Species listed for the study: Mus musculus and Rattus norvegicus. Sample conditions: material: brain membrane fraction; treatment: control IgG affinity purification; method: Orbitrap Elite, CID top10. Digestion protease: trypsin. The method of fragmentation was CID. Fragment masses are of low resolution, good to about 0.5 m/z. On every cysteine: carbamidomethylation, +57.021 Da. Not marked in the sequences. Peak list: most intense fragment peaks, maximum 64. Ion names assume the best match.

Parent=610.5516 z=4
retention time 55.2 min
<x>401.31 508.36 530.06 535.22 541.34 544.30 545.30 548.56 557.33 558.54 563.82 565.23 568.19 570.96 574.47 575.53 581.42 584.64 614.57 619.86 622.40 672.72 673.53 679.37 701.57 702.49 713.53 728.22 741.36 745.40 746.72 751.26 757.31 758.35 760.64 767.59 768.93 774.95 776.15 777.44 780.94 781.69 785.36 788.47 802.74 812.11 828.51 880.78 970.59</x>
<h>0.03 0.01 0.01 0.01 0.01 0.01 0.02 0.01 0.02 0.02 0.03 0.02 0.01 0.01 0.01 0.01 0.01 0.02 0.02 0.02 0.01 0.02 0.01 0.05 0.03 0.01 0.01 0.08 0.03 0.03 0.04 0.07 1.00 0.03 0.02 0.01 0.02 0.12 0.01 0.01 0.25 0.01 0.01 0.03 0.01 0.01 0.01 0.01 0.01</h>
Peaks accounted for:
401.31	y3 +LLR
557.33	y5 +GV
701.57	y7 +SG
788.47	y8 +S
746.72	y14++
728.22	y19+++
757.31	y20+++ +S
780.94	y21+++ +A
774.95	y21-H2O+++
702.49	y7 isotope
Candidate peptides: {"VASFCDHMFNSKQVSSGGVLLR": "near certain"}
Modified residues: only the fixed ones; Precursor error: -2.5 ppm; Share of listed intensity explained: 70%; Precursor neutral mass: 2438.177 Da; Order not shown by the fragments: F4-M8, F9-V14, S16-G17, G18-V19, L20-R22